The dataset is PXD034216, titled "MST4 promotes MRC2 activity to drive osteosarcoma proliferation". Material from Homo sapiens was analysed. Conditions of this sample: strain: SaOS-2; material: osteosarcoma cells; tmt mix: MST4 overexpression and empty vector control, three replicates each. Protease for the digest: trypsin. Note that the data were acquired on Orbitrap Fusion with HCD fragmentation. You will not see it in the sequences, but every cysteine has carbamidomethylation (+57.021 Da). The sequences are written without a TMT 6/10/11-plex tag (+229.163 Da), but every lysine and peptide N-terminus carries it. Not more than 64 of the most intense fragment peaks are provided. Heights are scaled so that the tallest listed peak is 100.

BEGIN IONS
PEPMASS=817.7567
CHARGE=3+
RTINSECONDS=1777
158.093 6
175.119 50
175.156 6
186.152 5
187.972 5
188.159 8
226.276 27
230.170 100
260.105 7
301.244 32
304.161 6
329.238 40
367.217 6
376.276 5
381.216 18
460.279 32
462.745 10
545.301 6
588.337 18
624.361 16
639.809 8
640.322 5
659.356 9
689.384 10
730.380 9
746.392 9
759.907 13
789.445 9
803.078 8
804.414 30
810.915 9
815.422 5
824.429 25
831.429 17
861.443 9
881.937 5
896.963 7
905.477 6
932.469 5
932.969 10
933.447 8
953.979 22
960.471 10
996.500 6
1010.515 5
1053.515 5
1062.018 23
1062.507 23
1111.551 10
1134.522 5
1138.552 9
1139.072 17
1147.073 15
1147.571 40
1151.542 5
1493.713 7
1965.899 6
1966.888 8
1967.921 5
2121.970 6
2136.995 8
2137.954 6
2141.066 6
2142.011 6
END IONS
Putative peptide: VMQTDESNKETANLQER (firm)
Elemental formula: C95[13C]8H173N27[15N]2O37S; Calculated mass: 2450.2477 Da; Precursor mass error: +0.2 ppm; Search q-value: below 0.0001
Fragment ions: y1 +R = 175.119 | y2 +E = 304.161 | y4 +LQ = 545.301 | y5 +N = 659.356 | y6 +A = 730.380 | y7 +T = 831.429 | y8 +E = 960.471 | y11++ +SNK = 759.907 | y12++ +E = 824.429 | y13++ +D = 881.937 | y14++ +T = 932.469 | y15++ +Q = 996.500 | y16++ +M = 1062.018 | b1 +V = 329.238 | b2 +M = 460.279 | b3 +Q = 588.337 | b4 +T = 689.384 | b5 +D = 804.414 | b6 +E = 933.447 | b8 +SN = 1134.522 | b9++ +K = 746.392 | b10++ +E = 810.915 | b11++ +T = 861.443 | b12++ +A = 896.963 | b13++ +N = 953.979 | b14++ +L = 1010.515 | b16++ +QE = 1139.072 | y1-NH3 = 158.093 | y12-H2O++ = 815.422 | y16-NH3++ = 1053.515 | a1 = 301.244 | internal MQ = 260.105 | tag ion = 230.170 | y14++ M+1 = 932.969